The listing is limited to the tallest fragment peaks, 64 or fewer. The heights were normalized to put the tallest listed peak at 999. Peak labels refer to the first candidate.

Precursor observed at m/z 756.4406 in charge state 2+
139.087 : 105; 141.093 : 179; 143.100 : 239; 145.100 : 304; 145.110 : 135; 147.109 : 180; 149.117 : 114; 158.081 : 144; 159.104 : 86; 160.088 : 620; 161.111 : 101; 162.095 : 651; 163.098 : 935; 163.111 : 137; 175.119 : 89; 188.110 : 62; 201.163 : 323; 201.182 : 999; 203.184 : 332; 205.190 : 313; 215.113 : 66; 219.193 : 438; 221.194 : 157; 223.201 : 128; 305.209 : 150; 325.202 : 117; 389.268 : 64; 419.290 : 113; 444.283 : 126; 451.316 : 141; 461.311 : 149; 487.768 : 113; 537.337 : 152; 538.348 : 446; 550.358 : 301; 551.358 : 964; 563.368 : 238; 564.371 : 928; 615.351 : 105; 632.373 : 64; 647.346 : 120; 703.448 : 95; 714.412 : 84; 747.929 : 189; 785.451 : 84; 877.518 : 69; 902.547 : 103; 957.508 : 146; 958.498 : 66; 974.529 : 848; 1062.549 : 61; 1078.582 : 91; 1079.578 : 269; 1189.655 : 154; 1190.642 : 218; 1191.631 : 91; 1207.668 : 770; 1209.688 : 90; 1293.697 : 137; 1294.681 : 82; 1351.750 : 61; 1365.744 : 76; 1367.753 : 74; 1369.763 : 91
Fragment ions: 451.316 y_1+ +K[iTRAQ8plex] | 538.348 y_2+ +S | 461.311 b_1+ +[iTRAQ8plex]-R | 632.373 b_3+ +GN | 974.529 b_7+ | 487.768 b_7++ | 615.351 b_3-NH3+ | 714.412 b_4-NH3+ | 785.451 b_5-NH3+ | 957.508 b_7-NH3+ | 747.929 precursor-NH3++ | 305.209 intact tag
ID: [iTRAQ8plex]-RGNVAGDSK[iTRAQ8plex], very strong
Modifications: an iTRAQ 8-plex tag on the N-terminus and an iTRAQ 8-plex tag on K9; Formula: C49[13C]14H110N20[15N]2O20; Calculated mass: 1510.8677 Da; Mass error: -0.7 ppm

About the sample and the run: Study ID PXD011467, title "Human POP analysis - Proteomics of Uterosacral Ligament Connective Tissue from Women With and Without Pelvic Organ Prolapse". Organism(s): Homo sapiens. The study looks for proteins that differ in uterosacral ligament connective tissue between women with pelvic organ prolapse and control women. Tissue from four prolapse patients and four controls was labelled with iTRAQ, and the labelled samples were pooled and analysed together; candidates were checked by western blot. Experimental condition: material: uterosacral ligament connective tissue. Digestion: trypsin. Mass spectrometer: Q Exactive.